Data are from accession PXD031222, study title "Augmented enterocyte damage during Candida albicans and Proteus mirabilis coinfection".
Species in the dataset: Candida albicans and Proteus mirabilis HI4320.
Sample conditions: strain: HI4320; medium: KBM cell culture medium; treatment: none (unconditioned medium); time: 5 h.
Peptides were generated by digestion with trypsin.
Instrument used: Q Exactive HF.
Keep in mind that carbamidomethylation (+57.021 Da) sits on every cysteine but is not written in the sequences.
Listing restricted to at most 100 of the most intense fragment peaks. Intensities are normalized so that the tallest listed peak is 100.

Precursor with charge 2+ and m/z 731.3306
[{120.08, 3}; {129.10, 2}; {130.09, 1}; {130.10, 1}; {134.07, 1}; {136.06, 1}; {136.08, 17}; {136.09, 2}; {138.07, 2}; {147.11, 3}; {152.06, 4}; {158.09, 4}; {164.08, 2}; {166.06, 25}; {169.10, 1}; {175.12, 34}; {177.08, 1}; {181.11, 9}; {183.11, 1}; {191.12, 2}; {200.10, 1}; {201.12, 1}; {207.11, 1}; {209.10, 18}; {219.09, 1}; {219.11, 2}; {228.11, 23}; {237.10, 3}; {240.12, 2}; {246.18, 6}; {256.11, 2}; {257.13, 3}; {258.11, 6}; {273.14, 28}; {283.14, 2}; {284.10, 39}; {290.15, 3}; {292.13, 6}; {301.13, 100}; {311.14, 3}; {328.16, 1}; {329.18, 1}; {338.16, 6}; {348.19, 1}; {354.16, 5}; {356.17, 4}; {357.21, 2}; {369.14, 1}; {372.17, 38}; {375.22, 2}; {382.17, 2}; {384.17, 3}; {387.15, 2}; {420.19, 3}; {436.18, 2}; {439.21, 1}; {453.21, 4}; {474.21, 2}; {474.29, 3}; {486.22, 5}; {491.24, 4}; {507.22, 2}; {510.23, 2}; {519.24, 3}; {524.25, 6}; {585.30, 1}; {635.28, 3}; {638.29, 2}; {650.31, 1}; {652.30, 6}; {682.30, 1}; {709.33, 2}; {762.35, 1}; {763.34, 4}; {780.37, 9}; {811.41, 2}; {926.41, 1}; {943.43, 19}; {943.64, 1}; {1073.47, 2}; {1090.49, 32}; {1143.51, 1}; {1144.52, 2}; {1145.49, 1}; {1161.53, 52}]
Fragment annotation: 175.12 y1 +R, 290.15 y2 +D, 453.21 y3 +Y, 524.25 y4 +A, 652.30 y5 +Q, 780.37 y6 +Q, 943.43 y7 +Y, 1090.49 y8 +F, 1161.53 y9 +A, 301.13 b2 +YH, 372.17 b3 +A, 519.24 b4 +F, 682.30 b5 +Y, 158.09 y1-NH3, 436.18 y3-NH3, 507.22 y4-NH3, 635.28 y5-NH3, 762.35 y6-H2O, 763.34 y6-NH3, 382.17 y6-NH3^2, 926.41 y7-NH3, 1073.47 y8-NH3, 1144.52 y9-NH3, 354.16 b3-H2O, 273.14 a2, 181.11 int HA-CO, 191.12 int AF-CO, 200.10 int QA, 209.10 int HA, 219.11 int AF, 257.13 int QQ, 292.13 int YQ, 328.16 int QQA, 356.17 int HAF, 420.19 int YQQ, 510.23 int AFYQ, 120.08 Imm-F, 136.08 Imm-Y
Leading candidate: YHAFYQQAYDR (prob. 0.99)
Elemental formula: C68H88N18O19 | Monoisotopic mass: 1460.6473 Da | Order taken from the database: Y1-H2